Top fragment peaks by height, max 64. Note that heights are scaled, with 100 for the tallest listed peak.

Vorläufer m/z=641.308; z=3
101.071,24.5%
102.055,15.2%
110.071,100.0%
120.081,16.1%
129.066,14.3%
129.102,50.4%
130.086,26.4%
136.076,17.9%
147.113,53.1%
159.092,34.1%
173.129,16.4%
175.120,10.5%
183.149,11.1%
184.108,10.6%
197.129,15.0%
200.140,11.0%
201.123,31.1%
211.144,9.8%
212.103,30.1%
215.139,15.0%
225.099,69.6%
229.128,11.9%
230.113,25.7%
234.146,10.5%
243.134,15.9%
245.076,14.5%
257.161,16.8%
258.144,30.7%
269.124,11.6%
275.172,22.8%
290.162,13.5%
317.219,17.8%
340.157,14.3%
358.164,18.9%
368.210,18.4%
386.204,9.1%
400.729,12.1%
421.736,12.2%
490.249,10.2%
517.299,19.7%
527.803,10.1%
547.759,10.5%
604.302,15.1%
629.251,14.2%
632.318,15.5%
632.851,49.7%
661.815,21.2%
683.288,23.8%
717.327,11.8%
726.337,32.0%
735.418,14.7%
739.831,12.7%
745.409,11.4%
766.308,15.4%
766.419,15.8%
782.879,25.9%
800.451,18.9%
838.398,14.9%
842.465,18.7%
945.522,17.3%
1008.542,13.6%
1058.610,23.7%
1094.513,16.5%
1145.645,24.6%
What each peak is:
101.071 a2
102.055 imm(E)
120.081 imm(F)
129.066 b2
129.102 y1-H2O
130.086 y1-NH3
147.113 y1
212.103 b3-H2O
230.113 b3
317.219 y3
358.164 internal IEN(deam)
368.210 y6²⁺
490.249 y8²⁺
547.759 y9²⁺
604.302 y10²⁺
661.815 y11²⁺
717.327 y12-H2O²⁺
726.337 y12²⁺
735.418 y6
782.879 y13²⁺
838.398 y14-NH3²⁺
1094.513 y9
Peptide: AGTQIEN(deam)IDEDFRDGLK - secure, 99%
Modifications: deamidation on N7; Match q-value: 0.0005; Measured neutral mass: 1920.902 Da; Order not fixed by the main ion series: A1-G2, E10-D11, F12-D14, G15-L16

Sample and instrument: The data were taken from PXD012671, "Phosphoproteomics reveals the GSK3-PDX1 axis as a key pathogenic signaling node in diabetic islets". Species in the dataset: Homo sapiens and Mus musculus. The digest was prepared with trypsin. The instrument in this experiment was Q Exactive; ions were fragmented by HCD.